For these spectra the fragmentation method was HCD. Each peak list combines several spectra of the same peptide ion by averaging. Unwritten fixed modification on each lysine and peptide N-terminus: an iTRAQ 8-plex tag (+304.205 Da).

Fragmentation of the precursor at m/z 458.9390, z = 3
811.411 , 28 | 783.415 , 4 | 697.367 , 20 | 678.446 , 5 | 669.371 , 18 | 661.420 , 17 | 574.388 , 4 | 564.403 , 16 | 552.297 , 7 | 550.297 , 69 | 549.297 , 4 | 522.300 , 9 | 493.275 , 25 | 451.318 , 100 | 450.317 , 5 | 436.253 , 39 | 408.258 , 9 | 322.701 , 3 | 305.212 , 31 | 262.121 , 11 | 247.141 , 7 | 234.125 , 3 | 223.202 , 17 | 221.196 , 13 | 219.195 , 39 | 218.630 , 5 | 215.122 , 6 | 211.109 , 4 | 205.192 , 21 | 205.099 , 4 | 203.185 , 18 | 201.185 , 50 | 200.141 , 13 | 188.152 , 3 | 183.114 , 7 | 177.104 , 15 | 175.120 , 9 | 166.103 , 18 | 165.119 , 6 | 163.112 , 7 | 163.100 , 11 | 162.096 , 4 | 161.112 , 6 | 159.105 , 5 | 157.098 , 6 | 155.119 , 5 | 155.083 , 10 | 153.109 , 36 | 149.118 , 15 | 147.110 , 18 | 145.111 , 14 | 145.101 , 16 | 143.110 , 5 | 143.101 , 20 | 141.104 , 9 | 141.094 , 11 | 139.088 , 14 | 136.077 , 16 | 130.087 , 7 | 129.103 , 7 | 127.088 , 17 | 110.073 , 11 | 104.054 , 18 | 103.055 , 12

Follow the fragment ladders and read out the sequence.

The neutral mass of the precursor (m/z 458.9390, 3+) is 1373.795 Da.

Starting from water plus a proton (19.018), the y series reads from the C-terminus:
y1 451.318: +432.300 = K(+304.21)
y2 564.403: +113.085 = L/I
y3 678.446: +114.043 = N
Last y ion to whole peptide (MH+): 696.36 = an unassigned stretch

b series (read from the N-terminus; start 1.007, a proton):
b1 436.253: +435.246 = M with the terminal +304.21
b2 493.275: +57.022 = G
b3 550.297: +57.022 = G
b4 697.367: +147.070 = F
b5 811.411: +114.044 = N
Difference between MH+ less water and the last b ion: 545.38 = possibly K(+304.21) + L/I (order not shown)

Peptide match MGGFNLK; calc. mass 1373.795 Da. Caveat: nothing in these steps tells L from I.

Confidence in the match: 99%
Fragment assignments: imm(M) (104.054) | internal-GGF (262.121) | whole tag (305.212) | a(1) (408.258) | b(1) (436.253) | y(1) (451.318) | b(2) (493.275) | a(3) (522.300) | b(3) (550.297) | y(2) (564.403) | y(3)-NH3 (661.420) | a(4) (669.371) | y(3) (678.446) | b(4) (697.367) | a(5) (783.415) | b(5) (811.411)